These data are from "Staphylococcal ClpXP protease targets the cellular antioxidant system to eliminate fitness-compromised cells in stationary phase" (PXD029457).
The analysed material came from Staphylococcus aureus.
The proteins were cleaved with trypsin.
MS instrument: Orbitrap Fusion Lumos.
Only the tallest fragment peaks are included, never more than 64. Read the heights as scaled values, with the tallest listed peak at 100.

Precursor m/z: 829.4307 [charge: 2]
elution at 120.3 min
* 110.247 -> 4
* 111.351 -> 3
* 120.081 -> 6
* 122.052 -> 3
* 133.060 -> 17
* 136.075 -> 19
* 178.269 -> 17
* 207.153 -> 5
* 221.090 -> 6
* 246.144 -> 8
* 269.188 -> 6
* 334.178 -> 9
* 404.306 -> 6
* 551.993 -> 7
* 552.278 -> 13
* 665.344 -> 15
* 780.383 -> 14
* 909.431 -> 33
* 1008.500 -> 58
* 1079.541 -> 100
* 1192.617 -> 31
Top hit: DSIVHLDEVAIYGLN (high)
Modified residues: none
Formula: C74H116N18O25
Monoisotopic mass: 1656.8359 Da
Intensity explained: 81%
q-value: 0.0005
Peptide ends: one end was not made by the enzyme
Stretches of unproven order: D1-H5, L6-D7, Y12-G13
Peak labels:
y1+ +N	133.060
y2+ +L	246.144
b5+	552.278
b7+ +LD	780.383
b8+ +E	909.431
b9+ +V	1008.500
b10+ +A	1079.541
b11+ +I	1192.617
internal YG	221.090
internal IYG	334.178
Y immonium	136.075